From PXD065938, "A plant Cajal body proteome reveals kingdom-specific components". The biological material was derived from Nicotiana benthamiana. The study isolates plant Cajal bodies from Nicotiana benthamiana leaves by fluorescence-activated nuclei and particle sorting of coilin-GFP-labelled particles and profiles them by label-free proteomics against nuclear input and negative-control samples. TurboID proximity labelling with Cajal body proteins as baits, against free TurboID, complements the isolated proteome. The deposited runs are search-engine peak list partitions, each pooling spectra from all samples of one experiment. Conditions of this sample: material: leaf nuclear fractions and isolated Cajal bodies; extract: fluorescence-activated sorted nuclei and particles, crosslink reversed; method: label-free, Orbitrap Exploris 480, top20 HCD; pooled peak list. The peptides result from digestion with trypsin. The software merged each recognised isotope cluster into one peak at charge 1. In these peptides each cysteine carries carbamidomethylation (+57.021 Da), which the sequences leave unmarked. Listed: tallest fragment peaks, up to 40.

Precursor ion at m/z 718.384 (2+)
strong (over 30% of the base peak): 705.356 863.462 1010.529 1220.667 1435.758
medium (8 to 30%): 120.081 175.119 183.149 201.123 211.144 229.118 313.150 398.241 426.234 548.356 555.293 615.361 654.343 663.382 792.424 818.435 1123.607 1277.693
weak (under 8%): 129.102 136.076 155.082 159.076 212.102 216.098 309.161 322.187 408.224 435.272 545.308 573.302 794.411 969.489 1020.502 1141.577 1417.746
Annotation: y1+ +R = 175.119 | y2+ +F = 322.187 | y3+ +L = 435.272 | y4+ +I = 548.356 | y5+ +D = 663.382 | y6+ +E = 792.424 | y7+ +A = 863.462 | y8+ +F = 1010.529 | y9+ +L = 1123.607 | y10+ +P = 1220.667 | y11+ +G = 1277.693 | b2+ +TG = 159.076 | b3+ +G = 216.098 | b4+ +P = 313.150 | b5+ +L = 426.234 | b6+ +F = 573.302 | b5-H2O+ = 408.224 | b6-H2O+ = 555.293 | a5+ = 398.241 | a6+ = 545.308 | precursor+ = 1435.758 | int GP = 155.082 | int PL-CO = 183.149 | int DI-CO = 201.123 | int PL = 211.144 | int GGP = 212.102 | int DI = 229.118 | Imm-F = 120.081
Interpretation: TGGPLFAEDILFR
Reliability: confident
Modifications: none
Chemical formula: C67H102N16O19
Bonds covered: 11 of 12
Neutral mass: 1434.753 Da
Order not fixed by the main ion series: T1-G2